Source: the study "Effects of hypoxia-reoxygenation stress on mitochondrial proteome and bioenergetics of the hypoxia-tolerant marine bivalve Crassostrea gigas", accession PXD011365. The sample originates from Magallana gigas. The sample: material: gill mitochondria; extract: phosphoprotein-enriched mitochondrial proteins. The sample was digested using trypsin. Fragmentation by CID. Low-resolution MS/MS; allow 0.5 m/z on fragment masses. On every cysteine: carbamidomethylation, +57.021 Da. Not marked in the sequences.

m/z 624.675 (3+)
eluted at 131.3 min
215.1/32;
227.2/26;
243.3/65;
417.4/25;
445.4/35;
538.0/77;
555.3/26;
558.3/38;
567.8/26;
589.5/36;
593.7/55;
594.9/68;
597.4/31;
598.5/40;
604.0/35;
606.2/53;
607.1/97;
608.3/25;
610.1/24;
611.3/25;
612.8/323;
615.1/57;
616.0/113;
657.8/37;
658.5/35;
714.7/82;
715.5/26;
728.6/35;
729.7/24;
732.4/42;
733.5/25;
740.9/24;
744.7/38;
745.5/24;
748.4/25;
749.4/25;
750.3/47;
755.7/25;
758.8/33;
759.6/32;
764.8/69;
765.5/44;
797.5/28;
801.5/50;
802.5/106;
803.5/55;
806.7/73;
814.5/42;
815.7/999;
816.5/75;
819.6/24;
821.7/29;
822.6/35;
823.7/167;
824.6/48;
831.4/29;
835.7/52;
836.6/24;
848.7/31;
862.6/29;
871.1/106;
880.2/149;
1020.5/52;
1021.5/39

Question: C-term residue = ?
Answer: Lysine (K).

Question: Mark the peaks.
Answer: 732.4 [y6+], 831.4 [y7+], 714.7 [y12++], 815.7 [y14++], 880.2 [y15++], 243.3 [b2+], 445.4 [b4+], 558.3 [b5+], 871.1 [y15-H2O++], 612.8 [b11-H2O++], 215.1 [a2+], 733.5 [y6+ 13C]

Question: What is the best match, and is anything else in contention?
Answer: IETTLEILQVTAEHFK
How sure: confident

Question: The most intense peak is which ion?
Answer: You are looking at y14++ at m/z 815.7, which corresponds to the last 14 residues (TTLEILQVTAEHFK), charge 2+.

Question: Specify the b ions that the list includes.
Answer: b2, b4 and b5.

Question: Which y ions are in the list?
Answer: y6, y7, y12, y14 and y15.